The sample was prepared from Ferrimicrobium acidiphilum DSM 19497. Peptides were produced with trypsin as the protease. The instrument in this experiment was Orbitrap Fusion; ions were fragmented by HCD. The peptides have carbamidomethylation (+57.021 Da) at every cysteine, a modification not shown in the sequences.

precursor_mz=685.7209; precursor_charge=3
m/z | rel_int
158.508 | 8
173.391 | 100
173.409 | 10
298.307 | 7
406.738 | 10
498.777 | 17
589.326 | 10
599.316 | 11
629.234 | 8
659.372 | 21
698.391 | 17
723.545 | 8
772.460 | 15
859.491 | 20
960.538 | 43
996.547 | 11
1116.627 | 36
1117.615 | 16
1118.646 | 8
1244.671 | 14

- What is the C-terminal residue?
  That is arginine (R).

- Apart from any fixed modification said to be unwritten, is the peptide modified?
  Modifications to report: none.

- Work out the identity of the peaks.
  599.32 -> b6, 659.37 -> y5, 698.39 -> b7, 772.46 -> y6, 859.49 -> y7, 960.54 -> y8, 996.55 -> b10, 1116.63 -> y10, 1244.67 -> y11

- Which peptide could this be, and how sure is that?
  QAGLTQVLQGVTSIEEILR
P(correct): 99%

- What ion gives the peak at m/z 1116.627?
  mz=1116.627; ion=y10; description=the last 10 residues (GVTSIEEILR), charge 1+

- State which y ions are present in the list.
  y5, y6, y7, y8, y10 and y11.